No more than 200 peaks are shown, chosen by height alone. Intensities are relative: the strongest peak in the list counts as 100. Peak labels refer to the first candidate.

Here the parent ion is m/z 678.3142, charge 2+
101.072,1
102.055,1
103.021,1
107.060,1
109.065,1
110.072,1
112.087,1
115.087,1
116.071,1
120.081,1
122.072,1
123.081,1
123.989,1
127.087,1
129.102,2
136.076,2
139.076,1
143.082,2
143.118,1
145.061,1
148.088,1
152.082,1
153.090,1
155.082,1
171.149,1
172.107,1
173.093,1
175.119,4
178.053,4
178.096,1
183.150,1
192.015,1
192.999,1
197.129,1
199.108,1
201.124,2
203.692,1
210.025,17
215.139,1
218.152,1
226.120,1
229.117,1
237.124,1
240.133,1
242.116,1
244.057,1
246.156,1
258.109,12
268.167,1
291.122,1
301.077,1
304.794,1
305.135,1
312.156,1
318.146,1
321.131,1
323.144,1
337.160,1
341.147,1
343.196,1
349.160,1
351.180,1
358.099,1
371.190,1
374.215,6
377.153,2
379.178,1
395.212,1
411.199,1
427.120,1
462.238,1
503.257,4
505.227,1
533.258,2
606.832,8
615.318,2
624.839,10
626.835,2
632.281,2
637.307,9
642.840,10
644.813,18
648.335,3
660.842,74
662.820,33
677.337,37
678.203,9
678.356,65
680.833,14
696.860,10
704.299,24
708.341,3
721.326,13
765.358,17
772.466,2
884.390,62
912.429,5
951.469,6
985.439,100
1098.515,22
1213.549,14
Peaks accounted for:
imm E: 102.055
imm R-17: 112.087
a2: 115.087
imm Y: 136.076
b2: 143.082
y1: 175.119
int(LT-18): 197.129
int(DL-28): 201.124
int(LT): 215.139
int(DL): 229.117
y2: 246.156
b3: 258.109
a4: 343.196
b4: 371.190
y4: 374.215
y5: 503.257
y6-17: 704.299
y6: 721.326
y7: 884.390
y8: 985.439
y9: 1098.515
y10: 1213.549
Proposed peptide: AADLTYW[+31.9898]EGAAR
Posterior probability: 0.90
Mods: dioxidation on W7
Molecular formula: C59H86N16O21
Precursor mass error: -1.1 ppm
Precursor neutral mass: 1354.614 Da
Residues the ladder does not order: G9-A10

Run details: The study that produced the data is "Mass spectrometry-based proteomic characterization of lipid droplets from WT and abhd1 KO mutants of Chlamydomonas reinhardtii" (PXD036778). Organism: Chlamydomonas reinhardtii. Lipid droplets isolated by sucrose gradient flotation from French-press lysed N-starved cells, detergent and salt washed, trypsin digested, nanoLC-MS/MS on Q Exactive HF, label-free. Sample details: material: isolated lipid droplets; treatment: nitrogen starvation; genotype: abhd1-2 knockout. For digestion, trypsin was used. Spectrometer: Q Exactive HF.